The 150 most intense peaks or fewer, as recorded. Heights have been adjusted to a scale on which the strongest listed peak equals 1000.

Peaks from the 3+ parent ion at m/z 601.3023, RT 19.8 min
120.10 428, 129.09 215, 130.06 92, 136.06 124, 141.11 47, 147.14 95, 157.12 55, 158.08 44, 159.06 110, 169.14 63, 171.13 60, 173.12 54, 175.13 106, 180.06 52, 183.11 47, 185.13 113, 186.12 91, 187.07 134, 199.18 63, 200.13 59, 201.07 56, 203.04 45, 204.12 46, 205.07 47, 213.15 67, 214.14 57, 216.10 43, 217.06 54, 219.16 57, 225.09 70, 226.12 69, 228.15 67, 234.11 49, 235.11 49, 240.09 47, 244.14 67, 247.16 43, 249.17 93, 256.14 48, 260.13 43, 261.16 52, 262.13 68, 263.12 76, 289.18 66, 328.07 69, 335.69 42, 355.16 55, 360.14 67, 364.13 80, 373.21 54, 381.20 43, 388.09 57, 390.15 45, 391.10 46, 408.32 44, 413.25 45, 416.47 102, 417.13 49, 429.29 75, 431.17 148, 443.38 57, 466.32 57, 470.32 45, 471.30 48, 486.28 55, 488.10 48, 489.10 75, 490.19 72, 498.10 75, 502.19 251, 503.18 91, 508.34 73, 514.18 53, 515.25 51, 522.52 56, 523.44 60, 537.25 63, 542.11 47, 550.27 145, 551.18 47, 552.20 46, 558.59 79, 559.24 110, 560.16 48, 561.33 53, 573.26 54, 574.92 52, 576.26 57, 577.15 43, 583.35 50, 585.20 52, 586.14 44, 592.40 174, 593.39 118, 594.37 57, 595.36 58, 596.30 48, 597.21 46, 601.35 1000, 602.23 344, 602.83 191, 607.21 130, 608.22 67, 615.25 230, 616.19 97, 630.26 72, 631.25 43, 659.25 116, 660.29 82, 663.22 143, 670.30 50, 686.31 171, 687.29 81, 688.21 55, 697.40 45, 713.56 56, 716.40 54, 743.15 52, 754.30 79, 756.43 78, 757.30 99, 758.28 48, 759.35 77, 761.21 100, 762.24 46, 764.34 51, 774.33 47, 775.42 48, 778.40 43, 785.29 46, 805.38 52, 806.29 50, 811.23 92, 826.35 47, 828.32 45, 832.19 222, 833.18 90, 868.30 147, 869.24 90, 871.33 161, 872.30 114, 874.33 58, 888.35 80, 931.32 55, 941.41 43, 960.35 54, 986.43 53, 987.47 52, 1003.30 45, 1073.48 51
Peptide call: SHYTASNAVNAALAAANR (prob. 99%)
Modifications: none; Chemical formula: C75H120N26O26; Calculated monoisotopic mass: 1800.8867 Da; Precursor error: -0.9 ppm; Share of listed intensity explained: 21%; Bond coverage: 13 of 17; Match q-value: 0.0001; Source protein: Zinc finger protein hangover (hang, Q9VXG1); Position in protein: 929-946; Observed mass: 1800.885 Da
Labelled peaks: 175.13 (y1), 289.18 (y2), 360.14 (y3), 431.17 (y4), 502.19 (y5), 615.25 (y6), 686.31 (y7), 871.33 (y9), 225.09 (b2), 388.09 (b3), 489.10 (b4), 761.21 (b7), 832.19 (b8), 931.32 (b9), 466.32 (b9^2), 757.30 (y8 or b16^2), 136.06 (Y immonium), 503.18 (y5 13C), 616.19 (y6 13C), 687.29 (y7 13C), 762.24 (b7 13C), 833.18 (b8 13C), 872.30 (y9 13C)

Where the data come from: Species listed for the study: Drosophila melanogaster and Homo sapiens. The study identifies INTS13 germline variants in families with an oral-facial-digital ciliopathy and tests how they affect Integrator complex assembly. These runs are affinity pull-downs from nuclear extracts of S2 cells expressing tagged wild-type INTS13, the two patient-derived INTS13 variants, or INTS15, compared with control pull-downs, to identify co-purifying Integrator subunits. Sample conditions: strain: S2. The digest was prepared with trypsin. Spectra were acquired on Orbitrap Fusion. MS2 resolution: low (0.5 m/z tolerance).